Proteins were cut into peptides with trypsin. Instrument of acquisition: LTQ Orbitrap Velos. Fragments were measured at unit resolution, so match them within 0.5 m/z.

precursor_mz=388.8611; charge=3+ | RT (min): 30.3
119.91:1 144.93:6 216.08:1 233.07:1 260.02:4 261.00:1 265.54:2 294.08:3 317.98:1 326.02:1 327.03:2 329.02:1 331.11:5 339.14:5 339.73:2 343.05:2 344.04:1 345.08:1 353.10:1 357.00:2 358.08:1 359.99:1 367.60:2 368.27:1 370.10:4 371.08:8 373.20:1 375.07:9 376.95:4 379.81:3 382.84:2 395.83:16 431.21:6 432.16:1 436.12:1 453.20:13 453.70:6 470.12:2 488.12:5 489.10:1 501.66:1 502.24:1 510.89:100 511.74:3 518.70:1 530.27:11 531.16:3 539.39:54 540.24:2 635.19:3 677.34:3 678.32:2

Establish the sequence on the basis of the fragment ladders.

Given a precursor m/z of 388.8611 and a charge of 3+, the neutral mass equals 1163.561 Da.

y ladder, starting at 19.018 for water plus a proton, read from the C-terminus:
y2 294.08: +275.06 = possibly F + K/Q, or K/Q + M(+15.99)
y3 431.21: +137.13 = H
y4 530.27: +99.06 = V
y5 677.34: +147.07 = F
Taking the last y ion from MH+ leaves 487.23 = an unread stretch

Starting from a proton (1.007), the b series reads from the N-terminus:
b2 144.93: +143.92 = possibly G + S
b3 260.02: +115.09 = D
b4 375.07: +115.05 = D
b5 488.12: +113.05 = L/I
b6 635.19: +147.07 = F

Reading, N- to C-terminus: <gap 143.92>DDLFVH<gap 275.06> (unresolved stretches are given as masses). Leu and Ile weigh the same, so both are written L.

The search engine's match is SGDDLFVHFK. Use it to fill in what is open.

- SG: calculated 144.053, observed 143.92
- FK: calculated 275.163, observed 275.06
Whole peptide: calculated 1163.561 Da, measured 1163.561.

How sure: very high, 99%
Annotated peaks:
294.08	y2
431.21	y3
530.27	y4
677.34	y5
339.14	y5²⁺
395.83	y6²⁺
453.20	y7²⁺
510.89	y8²⁺
539.39	y9²⁺
144.93	b2
260.02	b3
375.07	b4
488.12	b5
635.19	b6
357.00	b4-H2O
432.16	y3 13C
489.10	b5 13C
531.16	y4 13C
678.32	y5 13C